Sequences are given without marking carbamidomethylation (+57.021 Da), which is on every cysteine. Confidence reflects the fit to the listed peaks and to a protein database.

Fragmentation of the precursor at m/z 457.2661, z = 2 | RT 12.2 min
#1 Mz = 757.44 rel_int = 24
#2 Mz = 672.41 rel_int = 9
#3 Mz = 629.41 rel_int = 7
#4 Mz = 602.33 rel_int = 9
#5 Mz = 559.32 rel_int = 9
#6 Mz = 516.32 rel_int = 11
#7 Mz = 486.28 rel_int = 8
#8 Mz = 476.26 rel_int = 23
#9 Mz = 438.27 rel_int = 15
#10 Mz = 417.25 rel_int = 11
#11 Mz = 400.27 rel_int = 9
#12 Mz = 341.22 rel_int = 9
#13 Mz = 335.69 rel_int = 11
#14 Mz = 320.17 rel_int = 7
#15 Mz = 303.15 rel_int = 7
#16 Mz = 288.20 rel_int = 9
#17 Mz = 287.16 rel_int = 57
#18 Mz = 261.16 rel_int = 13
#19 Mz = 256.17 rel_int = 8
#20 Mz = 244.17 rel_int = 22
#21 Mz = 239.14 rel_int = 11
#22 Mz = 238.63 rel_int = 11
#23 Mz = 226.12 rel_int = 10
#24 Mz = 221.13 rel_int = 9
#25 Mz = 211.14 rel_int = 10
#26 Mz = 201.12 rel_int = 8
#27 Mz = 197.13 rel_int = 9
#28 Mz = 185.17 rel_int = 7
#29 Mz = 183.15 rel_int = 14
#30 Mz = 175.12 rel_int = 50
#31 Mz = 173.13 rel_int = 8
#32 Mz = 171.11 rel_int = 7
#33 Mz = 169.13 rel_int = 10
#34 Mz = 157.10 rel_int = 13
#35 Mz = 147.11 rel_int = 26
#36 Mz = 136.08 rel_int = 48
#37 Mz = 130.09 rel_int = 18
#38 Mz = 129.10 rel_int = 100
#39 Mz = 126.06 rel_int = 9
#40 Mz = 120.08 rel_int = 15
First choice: GVYRPPPK [confident, 98%]
Modified residues: none; Share of listed intensity explained: 57%; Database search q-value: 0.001; Peptide ends: one end was not made by the enzyme; Order not fixed by the main ion series: G1-V2, Y3-R4
Ions assigned:
147.11	y1
244.17	y2
341.22	y3
438.27	y4
757.44	y6
157.10	b2
476.26	b4
238.63	b4 2+
287.16	b5 2+
335.69	b6 2+
130.09	y1-NH3
129.10	a2
320.17	internal YR
136.08	immonium Y

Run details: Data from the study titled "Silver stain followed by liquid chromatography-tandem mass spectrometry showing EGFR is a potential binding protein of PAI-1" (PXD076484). Species: Homo sapiens. Anti-Flag affinity gel immunoprecipitation from Panc-1 lysates, Flag-peptide elution, gel electrophoresis with silver stain, LC-MS/MS on Q Exactive Plus. Sample details: strain: Panc-1; material: pancreatic ductal adenocarcinoma cells; treatment: pull-down with bait Flag-PAI-1; extract: anti-Flag immunoprecipitate. Peptides were generated by digestion with trypsin. The spectra come from Q Exactive Plus, and fragmentation was by HCD.